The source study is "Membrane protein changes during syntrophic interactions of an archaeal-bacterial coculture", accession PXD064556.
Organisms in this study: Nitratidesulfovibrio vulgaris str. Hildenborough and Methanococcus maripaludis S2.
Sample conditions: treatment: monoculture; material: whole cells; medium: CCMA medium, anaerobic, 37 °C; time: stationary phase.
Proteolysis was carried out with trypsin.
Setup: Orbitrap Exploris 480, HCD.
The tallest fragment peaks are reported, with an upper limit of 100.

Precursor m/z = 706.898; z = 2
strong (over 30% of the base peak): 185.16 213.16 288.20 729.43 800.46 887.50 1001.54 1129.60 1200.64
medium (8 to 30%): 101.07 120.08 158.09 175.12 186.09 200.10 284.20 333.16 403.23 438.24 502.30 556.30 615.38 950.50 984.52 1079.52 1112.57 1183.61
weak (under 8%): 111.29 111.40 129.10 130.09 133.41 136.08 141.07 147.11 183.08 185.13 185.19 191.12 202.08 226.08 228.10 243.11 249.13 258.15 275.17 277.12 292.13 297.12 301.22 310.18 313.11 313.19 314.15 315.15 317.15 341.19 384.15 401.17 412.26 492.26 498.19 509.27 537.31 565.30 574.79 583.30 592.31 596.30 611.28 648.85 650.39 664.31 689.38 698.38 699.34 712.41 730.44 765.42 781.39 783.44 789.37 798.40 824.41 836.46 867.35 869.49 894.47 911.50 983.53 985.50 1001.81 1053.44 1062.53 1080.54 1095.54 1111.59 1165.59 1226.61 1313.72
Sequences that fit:
- VLAQNSANIVDIR | 99%
Mods: none | Molecular formula: C60H105N19O20 | Backbone bonds with an ion: 12 of 12 | From protein: UPF0237 protein MMP0657 (MMP0657, Q6LZH1) | Protein's organism: Methanococcus maripaludis | Precursor neutral mass: 1411.781 Da | Order not shown by the fragments: none
Peak labels: 1001.54 is y9, 288.20 is y2, 1200.64 is y11, 185.16 is a2, 213.16 is b2, 887.50 is y8, 800.46 is y7, 1129.60 is y10, 729.43 is y6, 502.30 is y4, 403.23 is y3, 200.10 is int. AQ, 1112.57 is y10-NH3, 158.09 is y1-NH3, 556.30 is y10-H2O++, 284.20 is b3, 615.38 is y5, 175.12 is y1, 984.52 is y9-NH3, 101.07 is imm. Q, 1183.61 is y11-NH3, 565.30 is y10++, 592.31 is y11-NH3++, 313.19 is int. LAQ, 314.15 is int. AQN, 412.26 is b4, 243.11 is int. QN, 202.08 is int. NS, 911.50 is b9, 781.39 is b8-NH3, 596.30 is b6-NH3, 1313.72 is y12, 509.27 is b5-NH3, 1111.59 is y10-H2O, 869.49 is y8-H2O, 698.38 is p-NH3++, 983.53 is y9-H2O, 648.85 is y12-NH3++, 783.44 is y7-NH3, 894.47 is b9-NH3
Probably mixed in: NAFENADIVYQK (2+), giving 147.11 is y1, 186.09 is b2, 275.17 is y2, 333.16 is b3, 438.24 is y3, 537.31 is y4, 650.39 is y5, 765.42 is y6, 950.50 is y8, 1226.61 is y10